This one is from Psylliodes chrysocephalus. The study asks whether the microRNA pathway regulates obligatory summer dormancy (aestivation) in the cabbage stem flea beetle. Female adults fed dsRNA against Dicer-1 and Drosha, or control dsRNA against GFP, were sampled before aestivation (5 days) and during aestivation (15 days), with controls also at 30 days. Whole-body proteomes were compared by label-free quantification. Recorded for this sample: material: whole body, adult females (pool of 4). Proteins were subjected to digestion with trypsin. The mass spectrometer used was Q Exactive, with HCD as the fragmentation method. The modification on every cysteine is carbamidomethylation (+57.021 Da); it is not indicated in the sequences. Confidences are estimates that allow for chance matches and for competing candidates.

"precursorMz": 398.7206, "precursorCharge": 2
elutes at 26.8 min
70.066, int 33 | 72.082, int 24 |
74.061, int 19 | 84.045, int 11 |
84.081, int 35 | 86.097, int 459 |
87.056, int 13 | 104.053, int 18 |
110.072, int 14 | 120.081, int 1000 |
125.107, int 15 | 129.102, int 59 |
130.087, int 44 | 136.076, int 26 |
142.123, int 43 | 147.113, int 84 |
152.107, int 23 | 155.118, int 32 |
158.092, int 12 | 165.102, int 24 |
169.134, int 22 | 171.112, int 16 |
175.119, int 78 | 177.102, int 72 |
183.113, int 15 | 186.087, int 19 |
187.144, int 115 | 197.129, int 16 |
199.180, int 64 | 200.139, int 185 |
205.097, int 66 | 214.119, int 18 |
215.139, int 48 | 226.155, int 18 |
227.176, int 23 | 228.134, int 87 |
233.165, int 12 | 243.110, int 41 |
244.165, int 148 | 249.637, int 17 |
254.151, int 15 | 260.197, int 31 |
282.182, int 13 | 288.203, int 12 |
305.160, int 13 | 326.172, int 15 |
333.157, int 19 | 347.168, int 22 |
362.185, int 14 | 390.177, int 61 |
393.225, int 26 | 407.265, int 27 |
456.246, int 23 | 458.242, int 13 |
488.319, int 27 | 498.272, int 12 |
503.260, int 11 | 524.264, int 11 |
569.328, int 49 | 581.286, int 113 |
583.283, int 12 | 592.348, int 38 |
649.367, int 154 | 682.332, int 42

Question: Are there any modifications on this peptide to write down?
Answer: No modifications to list.

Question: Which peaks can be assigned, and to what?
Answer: 84.045 (immonium Q-NH3) | 84.081 (immonium K-NH3) | 86.097 (immonium L/I) | 120.081 (immonium F) | 129.102 (y1-H2O) | 130.087 (y1-NH3) | 147.113 (y1) | 158.092 (int GQ-CO) | 177.102 (a2) | 186.087 (int GQ) | 205.097 (b2) | 243.110 (int GGQ) | 260.197 (y2) | 333.157 (int GQF) | 362.185 (a4) | 390.177 (b4) | 407.265 (y3) | 592.348 (y5) | 649.367 (y6)

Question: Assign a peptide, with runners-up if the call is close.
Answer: FGGQFIK
Conf.: 0.98
Competing matches: none found

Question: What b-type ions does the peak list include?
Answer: b2 and b4.

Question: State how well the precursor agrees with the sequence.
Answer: The expected m/z is 398.7212, making the error -1.6 ppm.

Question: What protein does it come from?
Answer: non-specific serine/threonine protein kinase (PSYICH_LOCUS4557, A0A9P0CR31), residues 3402 to 3408.